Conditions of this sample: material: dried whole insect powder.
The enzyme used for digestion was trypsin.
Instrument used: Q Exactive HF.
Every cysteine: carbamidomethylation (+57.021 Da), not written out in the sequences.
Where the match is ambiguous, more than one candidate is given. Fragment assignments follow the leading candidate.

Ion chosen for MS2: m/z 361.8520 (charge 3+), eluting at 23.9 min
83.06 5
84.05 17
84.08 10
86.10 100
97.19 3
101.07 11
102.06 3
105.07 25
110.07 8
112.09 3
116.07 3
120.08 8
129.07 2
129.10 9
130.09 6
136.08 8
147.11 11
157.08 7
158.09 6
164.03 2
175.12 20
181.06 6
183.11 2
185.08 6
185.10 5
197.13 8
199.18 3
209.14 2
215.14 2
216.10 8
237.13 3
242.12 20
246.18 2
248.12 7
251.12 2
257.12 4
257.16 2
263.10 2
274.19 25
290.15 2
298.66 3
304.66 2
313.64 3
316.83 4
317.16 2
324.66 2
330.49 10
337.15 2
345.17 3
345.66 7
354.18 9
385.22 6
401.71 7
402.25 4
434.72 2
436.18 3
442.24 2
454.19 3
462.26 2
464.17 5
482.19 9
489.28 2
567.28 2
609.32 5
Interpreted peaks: 175.12 is y1+; 274.19 is y2+; 489.28 is y4+; 216.10 is b2+; 482.19 is b4+; 158.09 is y1-NH3+; 257.16 is y2-NH3+; 385.22 is y3-NH3+; 464.17 is b4-H2O+; 454.19 is a4+; 84.05 is immonium Q-NH3; 86.10 is immonium L/I; 101.07 is immonium Q; 112.09 is immonium R-NH3
Suggested sequence: SQLELSQVR with an aluminium ion in place of three protons (+23.958 Da) (unlocalised) (0.90)